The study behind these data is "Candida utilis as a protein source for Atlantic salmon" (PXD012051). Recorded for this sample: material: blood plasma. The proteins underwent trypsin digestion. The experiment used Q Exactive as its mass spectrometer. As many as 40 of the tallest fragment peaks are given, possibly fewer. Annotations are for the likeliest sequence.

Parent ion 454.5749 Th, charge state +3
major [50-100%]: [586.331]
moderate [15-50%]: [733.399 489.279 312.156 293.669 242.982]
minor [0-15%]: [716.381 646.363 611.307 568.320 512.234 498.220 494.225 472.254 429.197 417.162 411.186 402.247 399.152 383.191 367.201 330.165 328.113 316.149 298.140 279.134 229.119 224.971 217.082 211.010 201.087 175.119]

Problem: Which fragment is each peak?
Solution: 175.119 = y1, 402.247 = y3, 489.279 = y4, 586.331 = y5, 293.669 = y5++, 733.399 = y6, 367.201 = y6++, 201.087 = b2, 429.197 = b4, 472.254 = y4-NH3, 568.320 = y5-H2O, 411.186 = b4-H2O, 512.234 = b5-H2O, 611.307 = b6-H2O, 217.082 = internal-DT, 229.119 = internal-ID, 298.140 = internal-DTV-H2O, 312.156 = internal-IDT-H2O, 316.149 = internal-DTV, 330.165 = internal-IDT

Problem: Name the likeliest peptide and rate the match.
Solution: EAIDTVFPSNIR (very high)

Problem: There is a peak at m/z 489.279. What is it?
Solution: The peak at m/z 489.279 comes from y4, that is, the last 4 residues (SNIR), charge 1+.

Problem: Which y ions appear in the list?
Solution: y1, y3, y4, y5 and y6.